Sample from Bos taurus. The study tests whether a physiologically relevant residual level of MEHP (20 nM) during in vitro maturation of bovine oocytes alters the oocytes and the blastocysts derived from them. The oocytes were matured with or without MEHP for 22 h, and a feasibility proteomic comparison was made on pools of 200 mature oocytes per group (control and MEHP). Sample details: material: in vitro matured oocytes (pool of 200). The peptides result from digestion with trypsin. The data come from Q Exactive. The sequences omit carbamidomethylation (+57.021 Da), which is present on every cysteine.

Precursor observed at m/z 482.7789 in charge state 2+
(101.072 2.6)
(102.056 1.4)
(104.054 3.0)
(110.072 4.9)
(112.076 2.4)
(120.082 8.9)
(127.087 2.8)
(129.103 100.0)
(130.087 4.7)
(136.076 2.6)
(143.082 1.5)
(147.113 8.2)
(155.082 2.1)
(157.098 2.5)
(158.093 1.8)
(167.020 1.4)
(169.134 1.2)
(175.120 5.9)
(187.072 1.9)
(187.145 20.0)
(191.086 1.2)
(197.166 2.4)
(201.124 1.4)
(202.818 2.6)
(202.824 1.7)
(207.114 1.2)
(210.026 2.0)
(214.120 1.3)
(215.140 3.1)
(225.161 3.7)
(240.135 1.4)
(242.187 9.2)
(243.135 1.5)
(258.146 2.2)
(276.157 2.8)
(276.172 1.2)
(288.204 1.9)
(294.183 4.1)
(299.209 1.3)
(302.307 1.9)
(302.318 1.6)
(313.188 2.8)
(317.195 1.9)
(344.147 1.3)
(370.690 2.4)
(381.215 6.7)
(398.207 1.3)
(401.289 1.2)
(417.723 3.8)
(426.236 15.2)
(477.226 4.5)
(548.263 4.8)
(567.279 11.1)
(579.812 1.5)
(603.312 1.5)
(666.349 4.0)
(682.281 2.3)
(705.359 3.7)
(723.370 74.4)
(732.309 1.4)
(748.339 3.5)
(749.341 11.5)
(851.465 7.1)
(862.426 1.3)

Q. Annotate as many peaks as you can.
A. 147.113 is y(1) +K | 294.183 is y(2) +F | 381.215 is y(3) +S | 567.279 is y(5) +GE | 666.349 is y(6) +V | 723.370 is y(7) +G | 851.465 is y(8) +K | 426.236 is y(8)(2+) | 242.187 is b(2) +LK | 299.209 is b(3) +G | 129.103 is y(1)-H2O | 130.087 is y(1)-NH3 | 276.172 is y(2)-H2O | 705.359 is y(7)-H2O | 417.723 is y(8)-NH3(2+) | 225.161 is b(2)-NH3 | 157.098 is internal GV | 187.072 is internal GE | 214.120 is internal GVG | 102.056 is imm E | 120.082 is imm F

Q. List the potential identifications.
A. LKGVGESFK (secure, 99%)

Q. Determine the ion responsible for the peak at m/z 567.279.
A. m/z 567.279, ion y(5), the last 5 residues (GESFK), charge 1+.

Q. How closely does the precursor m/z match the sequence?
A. Theory gives m/z 482.7767; the error is then +4.5 ppm.